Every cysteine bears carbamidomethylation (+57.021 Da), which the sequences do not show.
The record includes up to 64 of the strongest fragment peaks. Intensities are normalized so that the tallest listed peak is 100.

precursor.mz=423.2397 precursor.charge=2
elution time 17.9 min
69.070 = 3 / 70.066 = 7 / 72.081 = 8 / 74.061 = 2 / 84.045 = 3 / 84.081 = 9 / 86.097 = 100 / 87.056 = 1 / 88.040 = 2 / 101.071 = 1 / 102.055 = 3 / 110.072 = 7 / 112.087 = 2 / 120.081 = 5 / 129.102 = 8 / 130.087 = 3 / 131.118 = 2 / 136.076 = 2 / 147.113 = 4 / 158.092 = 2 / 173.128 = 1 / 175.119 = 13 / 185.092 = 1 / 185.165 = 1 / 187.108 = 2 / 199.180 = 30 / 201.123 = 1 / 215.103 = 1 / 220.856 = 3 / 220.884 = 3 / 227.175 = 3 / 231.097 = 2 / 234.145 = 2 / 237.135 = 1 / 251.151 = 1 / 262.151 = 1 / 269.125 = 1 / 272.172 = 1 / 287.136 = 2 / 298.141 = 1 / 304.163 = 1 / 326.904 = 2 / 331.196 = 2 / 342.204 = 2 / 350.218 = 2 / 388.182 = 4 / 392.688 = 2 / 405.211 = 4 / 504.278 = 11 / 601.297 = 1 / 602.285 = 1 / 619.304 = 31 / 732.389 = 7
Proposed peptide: IIDVTER
Probability correct: 0.99
PTMs: none
Elemental formula: C36H64N10O13
Calculated monoisotopic mass: 844.4654 Da
Taxon: Plasmodium falciparum
Annotated peaks: 72.081 (Imm-V), 74.061 (Imm-T), 84.045 (Imm-E-H2O), 86.097 (Imm-L/I), 88.040 (Imm-D), 102.055 (Imm-E), 112.087 (Imm-R-NH3), 158.092 (y1-NH3), 173.128 (int VT-CO), 175.119 (y1), 187.108 (int DV-CO), 199.180 (a2), 201.123 (int VT), 215.103 (int DV), 227.175 (b2), 231.097 (int TE), 287.136 (y2-NH3), 304.163 (y2), 342.204 (b3), 388.182 (y3-NH3), 405.211 (y3), 504.278 (y4), 601.297 (y5-H2O), 602.285 (y5-NH3), 619.304 (y5), 732.389 (y6)

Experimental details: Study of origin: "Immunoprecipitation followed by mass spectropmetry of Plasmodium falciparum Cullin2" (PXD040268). The analysed material came from Plasmodium falciparum 3D7. Experimental condition: material: asexual blood-stage parasites (saponin-isolated); genotype: PfCullin-2-cDDHA knock-in (HA-tagged); treatment: bait PfCullin-2-HA; extract: anti-HA immunoprecipitate. The peptides come from proteins digested with trypsin. Acquisition details: instrument Q Exactive HF, fragmentation HCD.